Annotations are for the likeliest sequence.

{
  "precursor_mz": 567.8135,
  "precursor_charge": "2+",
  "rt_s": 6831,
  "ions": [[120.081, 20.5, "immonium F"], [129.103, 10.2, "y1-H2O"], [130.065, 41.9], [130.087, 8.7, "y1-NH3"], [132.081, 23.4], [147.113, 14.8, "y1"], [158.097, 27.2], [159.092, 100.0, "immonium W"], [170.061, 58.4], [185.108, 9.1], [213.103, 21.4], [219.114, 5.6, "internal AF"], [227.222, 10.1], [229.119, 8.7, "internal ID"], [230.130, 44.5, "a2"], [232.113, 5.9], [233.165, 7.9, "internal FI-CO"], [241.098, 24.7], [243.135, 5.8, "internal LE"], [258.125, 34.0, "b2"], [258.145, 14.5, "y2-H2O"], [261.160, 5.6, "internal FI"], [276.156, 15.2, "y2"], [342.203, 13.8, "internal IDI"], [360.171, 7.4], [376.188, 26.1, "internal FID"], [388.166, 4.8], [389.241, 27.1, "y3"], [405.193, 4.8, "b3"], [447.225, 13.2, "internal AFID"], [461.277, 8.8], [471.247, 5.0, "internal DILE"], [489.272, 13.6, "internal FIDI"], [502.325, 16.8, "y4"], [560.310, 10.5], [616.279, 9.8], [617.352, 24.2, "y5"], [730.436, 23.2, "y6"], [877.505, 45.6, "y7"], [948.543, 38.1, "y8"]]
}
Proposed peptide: WAFIDILEK, 0.99
Modified residues: none
Bond coverage: 8 of 8
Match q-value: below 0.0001
Protein: Phosphate-regulating neutral endopeptidase PHEX isoform X1 (phex, A0AC58IPQ3)
Neutral mass: 1133.612 Da
Residues the ladder does not order: none

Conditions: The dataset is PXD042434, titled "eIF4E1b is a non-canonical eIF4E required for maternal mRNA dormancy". organism=Danio rerio. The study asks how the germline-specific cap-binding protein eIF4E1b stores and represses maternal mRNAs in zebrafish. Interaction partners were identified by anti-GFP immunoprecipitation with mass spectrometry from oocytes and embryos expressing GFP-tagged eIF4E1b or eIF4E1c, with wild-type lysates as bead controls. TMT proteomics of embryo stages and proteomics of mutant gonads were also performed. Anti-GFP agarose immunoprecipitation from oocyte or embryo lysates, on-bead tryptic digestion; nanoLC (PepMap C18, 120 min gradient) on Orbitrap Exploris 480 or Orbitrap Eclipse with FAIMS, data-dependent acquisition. Proteolytic enzyme: trypsin. Fragmentation technique: HCD.